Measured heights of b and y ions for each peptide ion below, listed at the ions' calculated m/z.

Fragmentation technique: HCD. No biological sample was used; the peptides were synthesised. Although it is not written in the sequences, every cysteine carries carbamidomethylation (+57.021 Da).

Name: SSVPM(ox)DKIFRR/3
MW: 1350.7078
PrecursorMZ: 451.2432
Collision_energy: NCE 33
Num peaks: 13
175.071 19 b2
175.119 18 y1
296.190 1 y4^2
360.237 26 y5^2
417.751 9 y6^2
478.288 5 y3
491.269 9 y7^2
539.795 100 y8^2
589.329 11 y9^2
591.373 3 y4
632.845 7 y10^2
719.468 5 y5
834.494 2 y6

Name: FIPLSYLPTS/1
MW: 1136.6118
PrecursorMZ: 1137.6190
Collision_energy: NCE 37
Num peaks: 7
207.098 27 y2
261.160 58 b2
304.150 100 y3
358.213 35 b3
417.234 18 y4
471.297 5 b4
721.392 16 b6

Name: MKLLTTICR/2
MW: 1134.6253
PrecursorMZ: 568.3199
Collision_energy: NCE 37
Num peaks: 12
175.119 11 y1
260.143 22 b2
335.150 4 y2
373.227 25 b3
448.234 5 y3
486.311 3 b4
502.800 5 y8^2
549.281 15 y4
650.329 56 y5
763.413 76 y6
876.497 100 y7
1004.592 7 y8

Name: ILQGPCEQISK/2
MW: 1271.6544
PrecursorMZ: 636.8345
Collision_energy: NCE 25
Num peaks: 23
147.113 5 y1
227.175 38 b2
234.145 20 y2
347.229 6 y3
355.234 29 b3
412.255 9 b4
431.210 9 y7^2
459.721 3 y8^2
475.287 7 y4
509.308 1 b5
523.750 97 y9^2
580.292 27 y10^2
604.330 7 y5
669.339 1 b6
764.361 2 y6
798.381 1 b7
861.413 32 y7
918.435 100 y8
926.440 2 b8
1039.524 4 b9
1046.494 32 y9
1126.556 1 b10
1159.578 3 y10

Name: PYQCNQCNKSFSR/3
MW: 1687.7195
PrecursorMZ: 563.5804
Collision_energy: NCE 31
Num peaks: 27
175.119 9 y1
261.123 35 b2
262.151 9 y2
312.677 3 y5^2
369.698 3 y6^2
389.182 16 b3
409.219 16 y3
449.714 7 y7^2
496.251 56 y4
513.743 4 y8^2
549.213 6 b4
570.764 15 y9^2
624.346 15 y5
640.761 1 b10^2
650.780 71 y10^2
663.255 4 b5
714.809 78 y11^2
738.389 17 y6
757.811 1 b12^2
791.314 4 b6
796.341 100 y12^2
898.420 15 y7
951.345 1 b7
1026.479 6 y8
1065.388 2 b8
1140.521 6 y9
1300.552 6 y10